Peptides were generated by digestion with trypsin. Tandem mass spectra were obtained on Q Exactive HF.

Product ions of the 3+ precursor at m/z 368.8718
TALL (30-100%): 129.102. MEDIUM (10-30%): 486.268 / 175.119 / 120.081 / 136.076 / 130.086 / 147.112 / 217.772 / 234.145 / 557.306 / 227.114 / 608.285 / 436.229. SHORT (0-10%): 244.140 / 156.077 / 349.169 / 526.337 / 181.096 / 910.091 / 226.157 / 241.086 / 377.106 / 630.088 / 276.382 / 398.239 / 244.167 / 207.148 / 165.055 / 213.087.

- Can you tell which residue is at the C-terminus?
  Lysine, written K.

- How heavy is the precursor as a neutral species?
  1103.594 Da [(m/z − 1.00728) × 3].

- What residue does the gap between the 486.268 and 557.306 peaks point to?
  A gap of 71.038 fits alanine (A), residue mass 71.037.

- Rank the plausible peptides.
  SRLEAAKDSK (99%)

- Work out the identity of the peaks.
  y1-H2O at 129.102, b4 at 486.268, y1-NH3 at 130.086, y1 at 147.112, y2 at 234.145, b5 at 557.306, b2-NH3 at 227.114, b8^2 at 436.229, b2 at 244.140, y3 at 349.169